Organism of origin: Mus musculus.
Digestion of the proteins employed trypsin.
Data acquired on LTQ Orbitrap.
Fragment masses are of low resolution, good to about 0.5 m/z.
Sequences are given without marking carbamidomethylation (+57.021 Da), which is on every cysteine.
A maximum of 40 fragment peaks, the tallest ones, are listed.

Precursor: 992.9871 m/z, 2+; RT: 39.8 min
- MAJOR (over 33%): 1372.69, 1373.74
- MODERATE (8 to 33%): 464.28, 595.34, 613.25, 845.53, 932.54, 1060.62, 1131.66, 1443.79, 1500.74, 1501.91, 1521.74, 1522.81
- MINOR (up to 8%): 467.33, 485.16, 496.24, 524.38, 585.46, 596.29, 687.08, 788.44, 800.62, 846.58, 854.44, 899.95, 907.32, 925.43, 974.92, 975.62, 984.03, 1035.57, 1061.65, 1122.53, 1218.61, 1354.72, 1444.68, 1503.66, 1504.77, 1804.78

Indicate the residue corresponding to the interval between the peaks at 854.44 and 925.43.
Measured gap 70.99 versus residue mass 71.04: a match to alanine (A).

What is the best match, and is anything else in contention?
GEAGAVGAPGSAGASGPGGLPGER[Label:13C(6)]
Conf.: 99%
Not ruled out: -

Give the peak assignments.
464.28 (y4), 788.44 (y8), 845.53 (y9), 932.54 (y10), 1060.62 (y12), 1131.66 (y13), 1218.61 (y14), 1372.69 (y16), 687.08 (y16++), 1443.79 (y17), 1500.74 (y18), 800.62 (y19++), 899.95 (y22++), 485.16 (b6), 613.25 (b8), 854.44 (b11), 925.43 (b12), 1521.74 (b20), 1804.78 (b23), 1354.72 (y16-H2O), 467.33 (b6-H2O), 524.38 (b7-H2O), 595.34 (b8-H2O), 907.32 (b12-H2O), 1035.57 (b14-H2O), 1122.53 (b15-H2O), 1503.66 (b20-H2O), 585.46 (a8), 984.03 (parent-H2O++), 846.58 (y9 isotope), 1061.65 (y12 isotope), 1373.74 (y16 isotope), 1444.68 (y17 isotope), 1501.91 (y18 isotope), 1522.81 (b20 isotope)

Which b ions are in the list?
b6, b8, b11, b12, b20 and b23.

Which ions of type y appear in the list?
y4, y8, y9, y10, y12, y13, y14, y16, y17, y18, y19 and y22.

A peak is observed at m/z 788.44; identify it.
The signal at m/z 788.44 is annotated y8: the last 8 residues (PGGLPGER), charge 1+.